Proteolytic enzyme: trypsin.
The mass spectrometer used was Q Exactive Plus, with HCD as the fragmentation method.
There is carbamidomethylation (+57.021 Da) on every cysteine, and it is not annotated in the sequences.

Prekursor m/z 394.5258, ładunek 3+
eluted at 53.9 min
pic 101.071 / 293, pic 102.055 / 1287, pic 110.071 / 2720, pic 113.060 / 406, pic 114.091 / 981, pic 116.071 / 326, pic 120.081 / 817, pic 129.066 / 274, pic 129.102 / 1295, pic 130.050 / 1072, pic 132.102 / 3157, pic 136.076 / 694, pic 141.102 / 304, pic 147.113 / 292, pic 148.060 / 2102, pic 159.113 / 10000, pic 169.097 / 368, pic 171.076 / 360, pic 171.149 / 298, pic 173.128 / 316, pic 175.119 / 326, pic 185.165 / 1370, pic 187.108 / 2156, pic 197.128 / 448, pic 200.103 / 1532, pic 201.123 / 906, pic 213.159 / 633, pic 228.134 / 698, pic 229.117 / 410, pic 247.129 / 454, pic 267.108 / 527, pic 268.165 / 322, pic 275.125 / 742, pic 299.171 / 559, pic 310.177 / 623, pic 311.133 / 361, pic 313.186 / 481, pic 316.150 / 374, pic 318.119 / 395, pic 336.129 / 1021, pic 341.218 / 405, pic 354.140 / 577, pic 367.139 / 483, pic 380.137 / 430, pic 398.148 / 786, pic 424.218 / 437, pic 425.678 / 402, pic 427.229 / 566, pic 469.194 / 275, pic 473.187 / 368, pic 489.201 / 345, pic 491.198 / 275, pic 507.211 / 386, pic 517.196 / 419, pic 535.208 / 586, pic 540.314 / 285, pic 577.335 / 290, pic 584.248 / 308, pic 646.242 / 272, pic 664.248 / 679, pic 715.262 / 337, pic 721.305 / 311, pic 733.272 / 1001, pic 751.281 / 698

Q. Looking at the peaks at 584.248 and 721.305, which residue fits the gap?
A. A gap of 137.057 fits histidine (H), residue mass 137.059.

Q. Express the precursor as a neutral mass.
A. Evaluating 3 × (m/z − 1.00728) gives 1180.556 Da.

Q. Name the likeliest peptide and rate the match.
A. SVEMHHESLL
ID confidence: 0.99

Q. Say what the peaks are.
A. 102.06: imm(E) | 110.07: imm(H) | 114.09: y(1)-H2O | 132.10: y(1) | 159.11: a(2) | 169.10: b(2)-H2O | 187.11: b(2) | 316.15: b(3) | 336.13: int HES-H2O | 354.14: int HES | 380.14: int EMH-H2O | 398.15: int EMH | 425.68: b(7)++ | 469.19: b(8)++ | 491.20: int HHES | 535.21: int EMHH | 584.25: b(5) | 721.31: b(6)

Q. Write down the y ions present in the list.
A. y1.

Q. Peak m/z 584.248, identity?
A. Peak m/z 584.248 -> b(5): the first 5 residues (SVEMH), charge 1+.

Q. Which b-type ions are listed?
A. b2, b3, b5, b6, b7 and b8.